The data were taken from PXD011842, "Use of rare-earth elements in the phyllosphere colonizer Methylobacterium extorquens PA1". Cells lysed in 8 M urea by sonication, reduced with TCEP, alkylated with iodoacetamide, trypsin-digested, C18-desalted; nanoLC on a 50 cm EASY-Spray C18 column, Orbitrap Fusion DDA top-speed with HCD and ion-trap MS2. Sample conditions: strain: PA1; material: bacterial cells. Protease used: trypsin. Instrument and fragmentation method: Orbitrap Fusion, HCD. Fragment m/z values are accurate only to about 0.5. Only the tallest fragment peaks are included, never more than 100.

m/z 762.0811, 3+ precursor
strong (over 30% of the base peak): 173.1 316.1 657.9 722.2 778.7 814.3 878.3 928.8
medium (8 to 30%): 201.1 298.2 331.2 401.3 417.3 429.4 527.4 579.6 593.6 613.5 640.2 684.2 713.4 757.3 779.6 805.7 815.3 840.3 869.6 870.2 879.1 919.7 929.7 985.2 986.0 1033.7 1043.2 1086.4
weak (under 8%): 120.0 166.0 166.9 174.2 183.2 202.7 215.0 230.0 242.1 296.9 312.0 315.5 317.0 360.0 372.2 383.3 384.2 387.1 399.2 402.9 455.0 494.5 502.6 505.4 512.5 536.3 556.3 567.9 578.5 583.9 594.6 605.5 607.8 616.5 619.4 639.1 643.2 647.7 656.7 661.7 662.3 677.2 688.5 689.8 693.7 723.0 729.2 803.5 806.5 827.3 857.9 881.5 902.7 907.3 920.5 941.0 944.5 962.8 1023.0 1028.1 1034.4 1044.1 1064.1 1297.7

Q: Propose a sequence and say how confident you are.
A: LSDITQALEQGGASLGALLDRR (confident)

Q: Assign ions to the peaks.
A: [(173.1, "a2"), (183.2, "b2-H2O"), (201.1, "b2"), (298.2, "b3-H2O"), (316.1, "b3"), (331.2, "y2"), (593.6, "y12²⁺"), (713.4, "y14-NH3²⁺ or y14-H2O²⁺"), (722.2, "y14²⁺"), (729.2, "b7"), (778.7, "y15²⁺"), (814.3, "y16²⁺"), (878.3, "y17²⁺"), (928.8, "y18²⁺"), (985.2, "y19²⁺"), (1033.7, "y20-H2O²⁺"), (1086.4, "y21²⁺")]

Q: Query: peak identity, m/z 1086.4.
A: Peak at m/z 1086.4, assigned y21²⁺: the last 21 residues (SDITQALEQGGASLGALLDRR), charge 2+.